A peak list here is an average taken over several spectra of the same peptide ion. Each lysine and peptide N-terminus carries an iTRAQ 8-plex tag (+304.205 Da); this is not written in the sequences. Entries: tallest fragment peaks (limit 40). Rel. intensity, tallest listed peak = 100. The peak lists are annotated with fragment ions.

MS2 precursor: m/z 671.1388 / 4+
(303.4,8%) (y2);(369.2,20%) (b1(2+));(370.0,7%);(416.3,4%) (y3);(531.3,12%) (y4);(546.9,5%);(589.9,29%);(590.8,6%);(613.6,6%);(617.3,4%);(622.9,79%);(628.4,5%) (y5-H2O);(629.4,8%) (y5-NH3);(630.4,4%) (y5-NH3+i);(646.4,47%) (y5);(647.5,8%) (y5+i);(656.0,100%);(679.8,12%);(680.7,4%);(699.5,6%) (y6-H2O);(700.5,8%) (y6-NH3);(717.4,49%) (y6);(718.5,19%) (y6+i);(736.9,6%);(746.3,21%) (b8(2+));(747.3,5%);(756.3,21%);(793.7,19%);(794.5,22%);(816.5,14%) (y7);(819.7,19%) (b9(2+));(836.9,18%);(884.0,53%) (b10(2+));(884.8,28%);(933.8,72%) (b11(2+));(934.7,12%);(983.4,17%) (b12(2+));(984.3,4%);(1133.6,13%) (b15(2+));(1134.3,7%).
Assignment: KPISLETLFEVVADDLQR, near certain
Formula: C107[13C]14H201N29[15N]2O36; Monoisotopic mass: 2680.5261 Da; Intensity explained: 51%; Backbone bonds with an ion: 10 of 17; Protein match: Solanesyl diphosphate synthase 2, chloroplastic (SPS2, Q76FS5); Species: Arabidopsis thaliana; Residues whose order the peaks leave open: P2-L8, Q17-R18

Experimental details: Species of origin: Arabidopsis thaliana. Note that fragmentation was by CID. Fragments were measured at unit resolution, so match them within 0.5 m/z.